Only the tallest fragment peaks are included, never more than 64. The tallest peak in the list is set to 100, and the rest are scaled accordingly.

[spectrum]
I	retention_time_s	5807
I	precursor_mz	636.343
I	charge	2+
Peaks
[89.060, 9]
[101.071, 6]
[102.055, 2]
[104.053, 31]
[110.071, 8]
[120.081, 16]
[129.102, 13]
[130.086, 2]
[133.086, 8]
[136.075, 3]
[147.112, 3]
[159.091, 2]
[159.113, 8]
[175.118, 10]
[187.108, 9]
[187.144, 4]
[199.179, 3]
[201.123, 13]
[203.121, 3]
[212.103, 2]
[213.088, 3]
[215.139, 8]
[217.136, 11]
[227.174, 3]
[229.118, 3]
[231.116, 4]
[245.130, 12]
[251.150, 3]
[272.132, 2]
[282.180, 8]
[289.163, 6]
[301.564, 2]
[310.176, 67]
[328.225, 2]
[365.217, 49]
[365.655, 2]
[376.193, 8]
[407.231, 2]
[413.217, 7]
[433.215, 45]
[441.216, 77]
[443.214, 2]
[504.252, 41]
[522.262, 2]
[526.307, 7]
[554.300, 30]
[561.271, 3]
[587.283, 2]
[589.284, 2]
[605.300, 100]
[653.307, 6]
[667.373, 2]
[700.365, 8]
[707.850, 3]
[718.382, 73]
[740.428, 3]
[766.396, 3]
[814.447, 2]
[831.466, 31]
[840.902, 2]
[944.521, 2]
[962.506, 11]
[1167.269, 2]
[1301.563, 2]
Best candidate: [Gln->pyro-Glu]-QVVMLLTAGSGGR (almost certain, 99%)
Mods: cyclisation to pyroglutamate on the N-terminus | Molecular formula: C54H94N16O17S | Calculated mass: 1270.6704 Da | Explained intensity: 74% | Precursor neutral mass: 1270.671 Da | Order not fixed by the main ion series: Q1-V3
Matched peaks:
- 175.12: y1
- 289.16: y3
- 376.19: y4
- 433.22: y5
- 504.25: y6
- 605.30: y7
- 718.38: y8
- 831.47: y9
- 962.51: y10
- 310.18: b3
- 441.22: b4
- 554.30: b5
- 272.13: y3-17
- 587.28: y7-18
- 814.45: y9-17
- 407.23: y9-18^2
- 282.18: a3
- 526.31: a5
- 187.14: internal LT-28
- 199.18: internal LL-28
- 203.12: internal VM-28
- 215.14: internal LT
- 217.14: internal ML-28
- 227.17: internal LL
- 231.12: internal VM
- 245.13: internal ML
- 328.23: internal LLT
- 101.07: imm(Q)
- 104.05: imm(M)

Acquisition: The sample comes from Homo sapiens. Conditions of this sample: method: label-free. Digestion was done with trypsin. The method of fragmentation was HCD.